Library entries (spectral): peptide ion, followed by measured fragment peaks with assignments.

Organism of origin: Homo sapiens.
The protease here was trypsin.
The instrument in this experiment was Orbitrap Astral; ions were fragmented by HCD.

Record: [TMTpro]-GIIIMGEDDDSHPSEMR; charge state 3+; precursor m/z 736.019
110.071 99 imm(H)
120.080 16
158.091 17 y1-17
175.119 43 y1
197.102 16
305.214 19 whole tag
306.158 51 y2
378.678 17 y6^2
451.319 25
475.320 100 b2
588.401 100 b3
602.264 25 y5-17
619.285 35 y5
620.286 54
646.350 26
651.308 36
653.760 34
662.320 23
697.369 16
701.483 15 b4
714.114 16
716.368 33
721.367 21
738.731 58
756.345 27 y6
757.360 40
767.404 26
791.261 23
819.375 21
832.474 16
832.535 15 b5
846.776 24
851.954 19
864.999 17
885.080 39
892.130 41
928.431 16
935.066 16
935.483 24
947.009 20
948.967 16
958.284 66
968.509 18
979.076 25
990.010 16
991.999 22
1023.520 17
1023.600 16
1024.963 25
1047.696 52
1076.022 19
1084.474 16
1167.101 26
1182.392 18
1198.230 30
1198.619 18
1213.593 19
1242.264 22
1266.615 30
1323.653 19
1410.664 21
1432.701 17 b11-18
1506.571 37
1534.722 22
Assignment confidence: 99%

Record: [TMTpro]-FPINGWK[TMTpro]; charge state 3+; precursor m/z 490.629
110.072 4
120.080 27 imm(F)
159.091 38 imm(W)
170.059 9
183.148 13 internal PI-28
184.155 4
211.143 3 internal PI
244.109 8 internal GW
275.172 5
305.213 22 whole tag
310.689 14 y2-17^2
312.145 3
313.131 7
325.185 4 internal PIN
327.142 4
331.230 11
339.210 3
368.759 4
373.573 4
376.250 9
381.742 4
382.207 4 internal PING
386.735 4
390.697 4
418.263 4
424.286 11 a1
432.302 3
447.286 13
450.316 14
451.279 4
451.320 94 y1
452.281 100 b1
454.254 4
460.774 3
471.640 4
484.653 3
487.769 3
488.840 5
502.832 4
524.780 4
532.382 7
537.299 3
538.253 4
560.370 25
564.402 12
581.309 3
637.395 5 y2
661.457 11
662.419 10 b3
694.423 14 y3
707.441 13
776.464 7 b4
785.290 8
786.081 12
791.453 5 y4-17
808.481 23
833.486 14 b5
853.276 8
954.457 8
960.525 3
1004.186 12
1016.027 10
1078.517 6
1177.847 5
Assignment confidence: 95%